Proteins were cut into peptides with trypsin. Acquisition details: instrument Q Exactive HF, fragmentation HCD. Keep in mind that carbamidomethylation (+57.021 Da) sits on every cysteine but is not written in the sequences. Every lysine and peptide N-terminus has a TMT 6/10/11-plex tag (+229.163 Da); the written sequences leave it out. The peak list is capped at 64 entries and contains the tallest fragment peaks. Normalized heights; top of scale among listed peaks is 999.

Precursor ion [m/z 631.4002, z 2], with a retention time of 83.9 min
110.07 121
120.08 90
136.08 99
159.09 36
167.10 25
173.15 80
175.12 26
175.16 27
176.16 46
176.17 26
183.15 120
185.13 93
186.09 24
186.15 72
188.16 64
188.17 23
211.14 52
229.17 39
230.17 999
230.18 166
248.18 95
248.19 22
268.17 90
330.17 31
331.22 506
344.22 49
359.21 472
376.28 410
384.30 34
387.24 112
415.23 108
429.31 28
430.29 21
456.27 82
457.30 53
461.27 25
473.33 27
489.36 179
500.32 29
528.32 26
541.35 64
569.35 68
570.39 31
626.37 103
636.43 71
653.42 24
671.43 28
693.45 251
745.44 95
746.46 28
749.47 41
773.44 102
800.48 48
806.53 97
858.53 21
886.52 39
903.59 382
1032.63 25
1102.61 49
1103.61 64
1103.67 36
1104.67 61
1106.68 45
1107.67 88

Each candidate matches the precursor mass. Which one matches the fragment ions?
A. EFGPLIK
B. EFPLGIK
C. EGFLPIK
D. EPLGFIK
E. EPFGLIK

It is D, EPLGFIK.

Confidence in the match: almost certain, 99%
Labelled peaks: y1 = 376.28, y2 = 489.36, y3 = 636.43, y4 = 693.45, y5 = 806.53, y6 = 903.59, b1 = 359.21, b2 = 456.27, b3 = 569.35, b4 = 626.37, b5 = 773.44, b6 = 886.52, a1 = 331.22, a3 = 541.35, a5 = 745.44, a6 = 858.53, int PL-CO = 183.15, int PL = 211.14, int PLG = 268.17, int PLGF = 415.23, int PLGFI = 528.32, imm F = 120.08, tag ion = 230.17